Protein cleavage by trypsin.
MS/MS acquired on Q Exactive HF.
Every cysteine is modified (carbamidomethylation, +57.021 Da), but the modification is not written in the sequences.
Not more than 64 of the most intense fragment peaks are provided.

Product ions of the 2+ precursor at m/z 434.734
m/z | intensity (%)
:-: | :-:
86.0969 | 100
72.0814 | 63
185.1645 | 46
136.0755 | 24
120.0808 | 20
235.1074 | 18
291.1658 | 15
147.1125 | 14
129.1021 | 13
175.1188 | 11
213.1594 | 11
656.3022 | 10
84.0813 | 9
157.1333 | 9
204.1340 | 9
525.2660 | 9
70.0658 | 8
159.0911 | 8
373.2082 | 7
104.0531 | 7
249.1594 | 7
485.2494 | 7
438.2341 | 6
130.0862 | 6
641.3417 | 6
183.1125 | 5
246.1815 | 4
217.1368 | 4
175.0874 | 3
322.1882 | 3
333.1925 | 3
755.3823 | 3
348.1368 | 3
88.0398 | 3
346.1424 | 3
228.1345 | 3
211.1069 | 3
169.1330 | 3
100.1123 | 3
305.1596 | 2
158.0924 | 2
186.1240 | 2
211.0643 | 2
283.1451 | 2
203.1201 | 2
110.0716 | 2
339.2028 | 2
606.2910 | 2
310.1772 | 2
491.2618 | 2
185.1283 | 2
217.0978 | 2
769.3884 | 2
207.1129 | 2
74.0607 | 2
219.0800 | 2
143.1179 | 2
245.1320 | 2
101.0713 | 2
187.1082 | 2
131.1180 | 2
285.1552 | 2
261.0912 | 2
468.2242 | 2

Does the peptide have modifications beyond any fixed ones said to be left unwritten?
No.

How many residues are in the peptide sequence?
Length: 8 residues.

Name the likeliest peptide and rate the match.
VLMSFSGK
ID confidence: 0.99
Other contenders: none found

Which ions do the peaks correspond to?
147.1125 is y1, 204.1340 is y2, 291.1658 is y3, 438.2341 is y4, 525.2660 is y5, 656.3022 is y6, 769.3884 is y7, 213.1594 is b2, 129.1021 is y1-H2O, 130.0862 is y1-NH3, 186.1240 is y2-H2O, 187.1082 is y2-NH3, 211.1069 is y4-NH3^2, 185.1645 is a2, 207.1129 is int. SF-CO, 217.0978 is int. SF-H2O, 217.1368 is int. LM-CO, 219.0800 is int. MS, 235.1074 is int. SF, 245.1320 is int. LM, 72.0814 is V immonium, 84.0813 is K-NH3 immonium, 86.0969 is L/I immonium, 104.0531 is M immonium, 120.0808 is F immonium

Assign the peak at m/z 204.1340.
Ion y2 is the peak at m/z 204.1340: the last 2 residues (GK), charge 1+.

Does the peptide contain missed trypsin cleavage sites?
Zero.